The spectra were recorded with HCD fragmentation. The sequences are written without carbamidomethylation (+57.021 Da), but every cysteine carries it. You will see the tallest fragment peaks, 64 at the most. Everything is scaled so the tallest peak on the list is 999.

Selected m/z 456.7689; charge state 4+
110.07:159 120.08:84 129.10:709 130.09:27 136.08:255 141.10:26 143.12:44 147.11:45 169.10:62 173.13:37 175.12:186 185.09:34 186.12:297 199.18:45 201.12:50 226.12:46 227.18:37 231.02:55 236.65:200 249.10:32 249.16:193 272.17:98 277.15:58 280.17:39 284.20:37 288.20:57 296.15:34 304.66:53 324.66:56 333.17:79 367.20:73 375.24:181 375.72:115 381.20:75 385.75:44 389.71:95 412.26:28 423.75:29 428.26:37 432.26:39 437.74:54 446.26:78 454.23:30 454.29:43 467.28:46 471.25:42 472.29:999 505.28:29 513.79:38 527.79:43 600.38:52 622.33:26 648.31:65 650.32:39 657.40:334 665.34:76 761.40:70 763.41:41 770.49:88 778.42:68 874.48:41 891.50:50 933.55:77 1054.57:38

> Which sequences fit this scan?
* KNVEHGIIYIGKPSLR, confident

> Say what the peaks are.
110.07 immonium H, 136.08 immonium Y, 173.13 internal SL-CO, 175.12 y1, 185.09 internal PS, 186.12 internal GK, 199.18 internal II-CO, 201.12 internal SL, 226.12 b2-NH3, 227.18 internal II, 236.65 y4++, 249.16 internal IY-CO, 277.15 internal IY, 284.20 internal GII, 288.20 y2, 296.15 b5-NH3++, 304.66 b5++, 324.66 b6-NH3++, 333.17 b6++, 375.24 y3, 381.20 b7-NH3++, 385.75 y7++, 389.71 b7++, 437.74 b8-NH3++, 446.26 b8++, 454.23 b4-NH3, 467.28 y8++, 471.25 b4, 472.29 y4, 527.79 b9++, 600.38 y5, 648.31 b6-NH3, 657.40 y6, 665.34 b6, 761.40 b7-NH3, 770.49 y7, 778.42 b7, 874.48 b8-NH3, 891.50 b8, 933.55 y8, 1054.57 b9

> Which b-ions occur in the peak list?
b4, b5, b6, b7, b8 and b9.